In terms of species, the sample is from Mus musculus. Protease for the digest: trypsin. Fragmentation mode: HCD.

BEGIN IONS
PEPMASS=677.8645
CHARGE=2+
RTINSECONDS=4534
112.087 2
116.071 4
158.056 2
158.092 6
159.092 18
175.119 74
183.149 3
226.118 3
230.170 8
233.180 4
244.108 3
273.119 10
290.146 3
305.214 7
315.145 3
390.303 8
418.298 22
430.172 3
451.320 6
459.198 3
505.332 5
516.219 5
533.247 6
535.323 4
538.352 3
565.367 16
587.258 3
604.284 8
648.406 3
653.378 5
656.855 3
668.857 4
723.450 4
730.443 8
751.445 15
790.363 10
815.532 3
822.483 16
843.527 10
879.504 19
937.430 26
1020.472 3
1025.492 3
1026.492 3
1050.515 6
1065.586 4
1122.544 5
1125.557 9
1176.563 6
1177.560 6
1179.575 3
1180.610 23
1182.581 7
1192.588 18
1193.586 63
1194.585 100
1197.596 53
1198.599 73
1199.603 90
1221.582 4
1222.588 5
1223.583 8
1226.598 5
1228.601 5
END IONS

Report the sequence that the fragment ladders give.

At charge 2+, a precursor m/z of 677.8645 gives a neutral mass of 1353.714 Da.

Beginning at water plus a proton (19.018), read the y ions from the C-terminus:
y1 175.119: +156.101 = R
y2 290.146: +115.027 = D
y4 533.247: +243.101 = a gap (could be D + Q, or E + N, or G + W, in either order)
y5 604.284: +71.037 = A
y6 790.363: +186.079 = W
y7 937.430: +147.067 = F
MH+ - last y ion: 417.29 = L/I with the terminal +304.21

Beginning at a proton (1.007), read the b ions from the N-terminus:
b1 418.298: +417.291 = L/I with the terminal +304.21
b2 565.367: +147.069 = F
b3 751.445: +186.078 = W
b4 822.483: +71.038 = A
b5 879.504: +57.021 = G
b6 1065.586: +186.082 = W
b7 1180.610: +115.024 = D
The gap from the last b ion to the whole peptide (MH+, less water) is 156.10, which corresponds to R

This spectrum was matched to [TMTpro]-LFWAGWDR, which has a computed mass of 1353.715 Da. These steps cannot tell L from I.

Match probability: 0.99
Assigned peaks: 175.119 y1; 290.146 y2; 533.247 y4; 604.284 y5; 790.363 y6; 937.430 y7; 418.298 b1; 565.367 b2; 751.445 b3; 822.483 b4; 879.504 b5; 1065.586 b6; 1180.610 b7; 158.092 y1-NH3; 273.119 y2-NH3; 459.198 y3-NH3; 516.219 y4-NH3; 587.258 y5-NH3; 390.303 a1; 723.450 a3; 668.857 precursor-H2O²⁺; 315.145 internal WAG; 430.172 internal AGWD; 112.087 imm(R-NH3); 159.092 imm(W); 305.214 intact tag